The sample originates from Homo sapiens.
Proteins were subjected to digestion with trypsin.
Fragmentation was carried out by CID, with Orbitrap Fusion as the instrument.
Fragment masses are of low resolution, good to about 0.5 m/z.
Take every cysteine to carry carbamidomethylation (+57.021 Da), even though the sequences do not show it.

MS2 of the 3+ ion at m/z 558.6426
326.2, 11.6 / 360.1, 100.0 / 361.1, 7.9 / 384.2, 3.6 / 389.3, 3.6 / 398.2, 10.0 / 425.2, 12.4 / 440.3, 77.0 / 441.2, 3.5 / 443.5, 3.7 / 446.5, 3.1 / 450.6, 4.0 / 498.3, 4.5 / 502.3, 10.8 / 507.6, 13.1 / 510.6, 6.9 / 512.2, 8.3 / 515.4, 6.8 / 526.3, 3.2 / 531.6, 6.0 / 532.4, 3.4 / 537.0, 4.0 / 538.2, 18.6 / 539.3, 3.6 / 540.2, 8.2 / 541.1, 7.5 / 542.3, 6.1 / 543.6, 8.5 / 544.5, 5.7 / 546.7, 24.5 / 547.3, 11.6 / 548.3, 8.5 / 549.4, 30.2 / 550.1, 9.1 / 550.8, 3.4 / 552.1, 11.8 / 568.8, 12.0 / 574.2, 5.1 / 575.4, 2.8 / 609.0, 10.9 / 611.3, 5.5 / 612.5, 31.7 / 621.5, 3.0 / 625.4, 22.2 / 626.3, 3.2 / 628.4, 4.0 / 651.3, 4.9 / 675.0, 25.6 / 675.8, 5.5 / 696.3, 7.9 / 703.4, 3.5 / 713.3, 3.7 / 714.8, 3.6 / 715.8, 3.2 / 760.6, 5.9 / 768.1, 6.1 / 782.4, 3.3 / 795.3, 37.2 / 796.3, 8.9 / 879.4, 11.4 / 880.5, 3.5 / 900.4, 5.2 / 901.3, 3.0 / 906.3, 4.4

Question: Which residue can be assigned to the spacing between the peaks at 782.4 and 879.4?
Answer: Subtraction gives 97.0, which matches the residue mass of proline (P) (97.1).

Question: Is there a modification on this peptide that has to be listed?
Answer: Yes, it carries a heavy SILAC label on K2 and a heavy SILAC label on K15.

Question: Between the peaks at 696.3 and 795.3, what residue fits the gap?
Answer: The difference is 99.0, which corresponds to valine (V), residue mass 99.1.

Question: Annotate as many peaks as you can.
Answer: 326.2 [y3]; 425.2 [y4]; 538.2 [y5]; 651.3 [y6]; 782.4 [y7]; 879.4 [y8]; 440.3 [y8²⁺]; 547.3 [y10²⁺]; 696.3 [b6]; 795.3 [b7]; 398.2 [b7²⁺]; 512.2 [b9²⁺]; 568.8 [b10²⁺]; 625.4 [b11²⁺]; 675.0 [b12²⁺]; 703.4 [b13²⁺]; 539.3 [y5 isotope]; 796.3 [b7 isotope]; 880.5 [y8 isotope]

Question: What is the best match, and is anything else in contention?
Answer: VK[+8.0142]DTEDVPMILVGNK[+8.0142] (confidence 0.99)

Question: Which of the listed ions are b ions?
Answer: b6, b7, b9, b10, b11, b12 and b13.